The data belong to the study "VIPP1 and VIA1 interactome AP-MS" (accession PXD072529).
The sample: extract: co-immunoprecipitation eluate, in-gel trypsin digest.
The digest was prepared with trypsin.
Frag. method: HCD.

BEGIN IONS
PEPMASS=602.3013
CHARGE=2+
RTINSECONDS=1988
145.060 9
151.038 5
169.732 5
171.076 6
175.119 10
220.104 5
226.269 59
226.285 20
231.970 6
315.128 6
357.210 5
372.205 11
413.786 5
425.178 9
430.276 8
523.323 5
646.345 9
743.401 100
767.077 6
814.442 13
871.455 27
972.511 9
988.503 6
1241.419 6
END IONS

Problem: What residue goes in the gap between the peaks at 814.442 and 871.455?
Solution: The two peaks differ by 57.013; this matches glycine (G), residue mass 57.021.

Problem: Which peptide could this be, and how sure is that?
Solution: SGSTGAPSEAALR (99%)

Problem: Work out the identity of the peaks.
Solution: y1 (175.119), y4 (430.276), y6 (646.345), y7 (743.401), y7^2 (372.205), y8 (814.442), y9 (871.455), y10 (972.511), b2 (145.060), b4-18 (315.128)

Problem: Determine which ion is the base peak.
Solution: m/z 743.401 represents y7, namely the last 7 residues (PSEAALR), charge 1+.